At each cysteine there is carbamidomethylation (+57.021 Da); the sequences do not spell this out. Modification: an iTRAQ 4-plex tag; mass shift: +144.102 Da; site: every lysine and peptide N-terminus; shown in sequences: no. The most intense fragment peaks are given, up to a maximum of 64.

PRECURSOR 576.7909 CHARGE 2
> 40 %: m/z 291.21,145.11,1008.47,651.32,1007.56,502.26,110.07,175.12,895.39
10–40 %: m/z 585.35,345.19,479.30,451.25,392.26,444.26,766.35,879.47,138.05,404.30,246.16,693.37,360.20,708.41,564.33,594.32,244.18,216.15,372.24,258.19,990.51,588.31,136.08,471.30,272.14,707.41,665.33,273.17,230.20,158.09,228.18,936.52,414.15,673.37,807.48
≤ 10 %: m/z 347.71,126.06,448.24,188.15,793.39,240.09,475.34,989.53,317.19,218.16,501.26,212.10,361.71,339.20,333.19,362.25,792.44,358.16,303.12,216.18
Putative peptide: LEDYQANR
Est. probability: 0.99
PTMs: only the fixed ones; Chemical formula: C46[13C]3H77N14[15N]O17; Mass error: -1.8 ppm; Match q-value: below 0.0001; Organism: Mus musculus
Matched peaks: y1 at 175.12, y3 at 360.20, y5 at 651.32, y6 at 766.35, y7 at 895.39, b1 at 258.19, b3 at 502.26, b4 at 665.33, b5 at 793.39, y1-NH3 at 158.09, y2-NH3 at 272.14, a1 at 230.20, Y immonium at 136.08, intact tag at 145.11

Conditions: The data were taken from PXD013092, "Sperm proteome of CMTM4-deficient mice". Organism(s): Mus musculus. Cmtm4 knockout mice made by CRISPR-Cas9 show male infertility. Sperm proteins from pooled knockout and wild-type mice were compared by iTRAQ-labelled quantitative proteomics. The sample: material: sperm; itraq mix: Cmtm4 knockout and wild type. Proteins were subjected to digestion with trypsin. Instrument used: Q Exactive.